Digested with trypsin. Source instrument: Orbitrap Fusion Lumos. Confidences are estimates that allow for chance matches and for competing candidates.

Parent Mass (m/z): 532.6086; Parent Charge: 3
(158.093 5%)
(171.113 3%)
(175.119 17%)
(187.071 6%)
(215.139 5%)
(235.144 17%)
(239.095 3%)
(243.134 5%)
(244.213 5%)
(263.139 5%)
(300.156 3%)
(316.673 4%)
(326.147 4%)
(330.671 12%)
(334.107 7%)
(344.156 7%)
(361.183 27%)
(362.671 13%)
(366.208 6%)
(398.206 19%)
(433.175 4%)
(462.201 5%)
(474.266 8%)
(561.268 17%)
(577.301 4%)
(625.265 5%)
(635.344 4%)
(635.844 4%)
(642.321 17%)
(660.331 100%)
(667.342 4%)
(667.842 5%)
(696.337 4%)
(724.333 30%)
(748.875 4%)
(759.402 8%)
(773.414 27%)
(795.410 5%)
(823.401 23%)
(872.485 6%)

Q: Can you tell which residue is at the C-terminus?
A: R = arginine.

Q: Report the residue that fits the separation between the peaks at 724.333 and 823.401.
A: The distance between the peaks is 99.068, which fits the residue mass of valine (V), 99.068.

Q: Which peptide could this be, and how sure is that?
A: VYKGEM(ox)VLEGIGER (99%)

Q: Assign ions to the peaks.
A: 660.331 -> y6+, 724.333 -> b6+, 361.183 -> y3+, 773.414 -> y7+, 823.401 -> b7+, 175.119 -> y1+, 642.321 -> y6-H2O+, 235.144 -> a2+, 362.671 -> b6++, 330.671 -> y6++, 759.402 -> b7-CH4SO+, 474.266 -> y4+, 334.107 -> GEM(ox) internal, 344.156 -> y3-NH3+, 872.485 -> y8+, 187.071 -> GE internal, 795.410 -> a7+, 462.201 -> KGEM(ox) internal, 667.842 -> y12++ isotope, 215.139 -> LE-CO internal, 158.093 -> y1-NH3+, 243.134 -> LE internal, 263.139 -> b2+, 635.844 -> y12-CH4SO++ isotope, 667.342 -> y12++, 635.344 -> y12-CH4SO++, 696.337 -> a6+, 748.875 -> y13++, 577.301 -> b5+, 433.175 -> GEM(ox)V internal, 300.156 -> LEG internal, 171.113 -> GI internal

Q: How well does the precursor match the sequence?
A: Error in ppm: +0.9 (calculated m/z 532.6081).

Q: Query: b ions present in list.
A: b2, b5, b6 and b7.